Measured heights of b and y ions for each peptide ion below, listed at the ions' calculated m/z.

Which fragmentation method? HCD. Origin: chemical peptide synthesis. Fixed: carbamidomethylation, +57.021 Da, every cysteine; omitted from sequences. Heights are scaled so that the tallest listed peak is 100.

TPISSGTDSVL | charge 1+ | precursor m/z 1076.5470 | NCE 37
"199.1077","100.0" b2
"312.1918","65.5" b3
"399.2238","58.4" b4
"486.2558","8.2" b5
"543.2773","7.4" b6
"759.3519","12.6" b8

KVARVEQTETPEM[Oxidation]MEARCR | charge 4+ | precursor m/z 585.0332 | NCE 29
"175.1190","21.8" y1
"281.6476","4.4" y4++
"342.2136","5.6" b6++
"399.1721","8.1" y9+++
"406.2429","6.2" b7++
"456.7667","7.5" b8++
"485.2068","5.8" y7++
"521.2880","13.0" b9++
"571.8118","6.5" b10++
"598.2545","36.3" y9++
"648.7783","27.7" y10++
"703.9873","80.3" y17+++
"713.2996","11.5" y11++
"737.0101","100.0" y18+++
"763.8234","15.6" y12++
"827.8527","38.8" y13++

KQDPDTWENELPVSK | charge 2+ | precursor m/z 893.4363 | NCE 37
"147.1128","16.5" y1
"234.1448","90.4" y2
"257.1608","9.1" b2
"333.2133","8.6" y3
"372.1878","35.1" b3
"430.2660","100.0" y4
"543.3501","15.5" y5
"584.2675","8.6" b5
"622.2650","5.6" b10++
"685.3151","3.7" b6
"786.4356","4.4" y7
"871.3945","9.5" b7
"915.4782","5.1" y8
"1000.4371","6.4" b8
"1114.4800","5.0" b9
"1243.5226","11.5" b10
"1356.6067","11.1" b11
"1414.6849","5.4" y12

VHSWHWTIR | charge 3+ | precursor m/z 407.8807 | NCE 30
"175.1190","21.4" y1
"237.1346","35.3" b2
"288.1686","2.3" y4++
"288.2030","11.5" y2
"324.1561","7.5" b5++
"356.6981","53.1" y5++
"389.2507","63.3" y3
"449.7378","6.6" y6++
"493.2538","28.1" y7++
"510.2459","2.3" b4
"561.7832","16.1" y8++
"575.3300","100.0" y4
"647.3049","5.4" b5
"712.3889","34.3" y5
"898.4683","11.7" y6
"985.5002","11.3" y7

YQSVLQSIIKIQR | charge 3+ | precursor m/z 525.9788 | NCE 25
"175.1190","0.7" y1
"272.6819","0.2" y4++
"292.1292","19.8" b2
"303.1775","0.6" y2
"329.2239","0.6" y5++
"379.1612","1.9" b3
"416.2616","1.8" y3
"429.2820","1.6" y7++
"478.2296","0.3" b4
"493.3113","3.0" y8++
"544.3566","2.2" y4
"549.8533","12.3" y9++
"599.3875","8.9" y10++
"642.9036","100.0" y11++
"657.4406","2.9" y5
"706.9328","8.0" y12++
"770.5247","1.0" y6
"857.5567","2.8" y7
"985.6153","1.3" y8
"1098.6993","0.5" y9

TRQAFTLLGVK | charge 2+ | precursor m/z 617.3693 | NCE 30
"147.1128","63.6" y1
"246.1812","22.3" y2
"258.1561","7.8" b2
"303.2027","50.9" y3
"353.1876","5.3" b6++
"386.2146","2.4" b3
"409.7296","11.3" b7++
"416.2867","21.5" y4
"466.2716","9.2" b8++
"494.7823","13.9" b9++
"529.3708","5.2" y5
"544.3166","1.2" b10++
"566.8455","3.0" y10++
"604.3202","9.6" b5
"630.4185","7.7" y6
"705.3679","21.7" b6
"777.4869","6.8" y7
"818.4519","51.1" b7
"848.5240","7.4" y8
"931.5359","43.9" b8
"976.5826","13.2" y9
"988.5574","100.0" b9
"1087.6259","52.6" b10

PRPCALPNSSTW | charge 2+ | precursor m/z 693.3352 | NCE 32
"205.0972","37.5" y1
"254.1611","26.0" b2
"306.1448","39.3" y2
"348.1865","3.7" b6++
"393.1768","2.3" y3
"396.7129","4.8" b7++
"453.7343","9.9" b8++
"480.2089","0.8" y4
"497.2504","11.6" b9++
"511.2446","2.8" b4
"540.7664","1.9" b10++
"582.2817","23.4" b5
"591.2902","2.5" b11++
"691.3046","24.6" y6
"695.3657","100.0" b6
"792.4185","1.4" b7
"804.3887","2.0" y7
"906.4614","18.2" b8
"993.4935","8.4" b9
"1080.5255","13.6" b10
"1132.5092","3.4" y10
"1181.5731","8.2" b11

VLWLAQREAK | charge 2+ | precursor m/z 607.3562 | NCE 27
"147.1128","10.4" y1
"213.1598","21.3" b2
"218.1499","21.1" y2
"347.1925","1.7" y3
"351.6983","0.7" y6++
"399.2391","25.4" b3
"408.2403","3.1" y7++
"434.2636","0.5" b7++
"498.7849","2.8" b8++
"501.2800","100.0" y8++
"503.2936","5.2" y4
"512.3231","5.7" b4
"534.3035","1.3" b9++
"557.8220","32.3" y9++
"583.3602","2.7" b5
"631.3522","15.5" y5
"702.3893","46.8" y6
"711.4188","0.4" b6
"815.4734","34.8" y7
"867.5200","1.6" b7
"996.5625","15.6" b8
"1001.5527","38.0" y8
"1067.5996","10.2" b9
"1114.6367","1.7" y9

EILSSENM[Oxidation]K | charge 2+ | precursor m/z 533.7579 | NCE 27
"147.1128","39.4" y1
"243.1339","42.7" b2
"412.6945","16.0" y7++
"537.2337","16.3" y4
"624.2657","47.8" y5
"711.2978","100.0" y6
"824.3818","78.1" y7

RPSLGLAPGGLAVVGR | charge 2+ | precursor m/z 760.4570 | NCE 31
"175.1190","61.0" y1
"232.1404","14.9" y2
"254.1611","14.2" b2
"331.2088","13.2" y3
"341.1932","3.5" b3
"413.2507","9.9" y9++
"425.2507","2.7" b9++
"430.2773","5.5" y4
"453.7614","18.1" b10++
"454.2773","9.4" b4
"501.3144","5.5" y5
"510.3035","46.9" b11++
"511.2987","6.3" b5
"545.8220","60.2" b12++
"595.3562","17.5" b13++
"614.3984","3.3" y6
"624.3828","13.1" b6
"644.8904","6.0" b14++
"671.4199","4.2" y7
"673.4012","3.9" b15++
"682.4064","9.3" y15++
"695.4199","61.2" b7
"728.4413","4.5" y8
"825.4941","67.9" y9
"849.4941","5.8" b9
"896.5312","26.7" y10
"906.5156","30.7" b10
"1009.6153","6.6" y11
"1019.5997","18.8" b11
"1066.6367","22.8" y12
"1090.6367","49.4" b12
"1179.7208","12.8" y13
"1189.7052","37.0" b13
"1266.7528","18.5" y14
"1288.7736","12.5" b14
"1345.7950","29.9" b15
"1363.8057","100.0" y15

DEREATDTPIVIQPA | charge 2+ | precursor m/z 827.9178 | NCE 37
"187.1077","100.0" y2
"315.1663","3.8" y3
"401.1779","4.0" b3
"428.2504","5.9" y4
"459.6936","11.8" b8++
"508.2200","11.7" b9++
"564.7620","2.2" b10++
"601.2576","3.5" b5
"702.3053","12.4" b6
"817.3323","58.0" b7
"918.3799","46.6" b8
"1128.5167","41.7" b10
"1227.5852","26.9" b11
"1340.6692","6.5" b12
"1468.7278","10.0" b13

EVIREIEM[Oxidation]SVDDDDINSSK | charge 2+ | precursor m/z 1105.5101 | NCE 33
"147.1128","29.3" y1
"229.1183","10.8" b2
"234.1448","49.7" y2
"321.1768","81.0" y3
"435.2198","100.0" y4
"548.3038","70.5" y5
"663.3308","44.5" y6
"740.4301","34.5" b6
"778.3577","36.1" y7
"869.4727","53.8" b7
"893.3847","38.6" y8
"1008.4116","27.2" y9
"1016.5081","26.1" b8
"1202.6085","23.3" b10
"1317.6355","25.9" b11
"1662.7163","12.5" b14

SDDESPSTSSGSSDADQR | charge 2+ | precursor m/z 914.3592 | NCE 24
"175.1190","3.9" y1
"203.0663","1.6" b2
"303.1775","22.5" y2
"318.0932","10.4" b3
"418.2045","7.2" y3
"447.1358","14.5" b4
"489.2416","10.2" y4
"534.1678","40.7" b5
"555.7365","0.6" y11++
"599.2526","0.4" y12++
"604.2686","6.8" y5
"631.2206","4.3" b6
"647.7789","95.5" y13++
"691.2949","48.4" y14++
"691.3005","48.4" y6
"718.2526","6.1" b7
"755.8162","4.7" y15++
"778.3326","8.6" y7
"813.3297","7.1" y16++
"819.3003","10.6" b8
"835.3541","24.8" y8
"906.3323","9.8" b9
"922.3861","31.1" y9
"993.3643","5.0" b10
"1009.4181","38.6" y10
"1050.3859","2.4" b11
"1110.4658","16.2" y11
"1137.4178","3.2" b12
"1197.4978","10.3" y12
"1224.4498","1.1" b13
"1294.5505","100.0" y13
"1339.4768","2.5" b14
"1381.5826","16.7" y14
"1410.5139","2.2" b15
"1510.6252","0.9" y15
"1525.5409","5.2" b16
"1653.5995","1.6" b17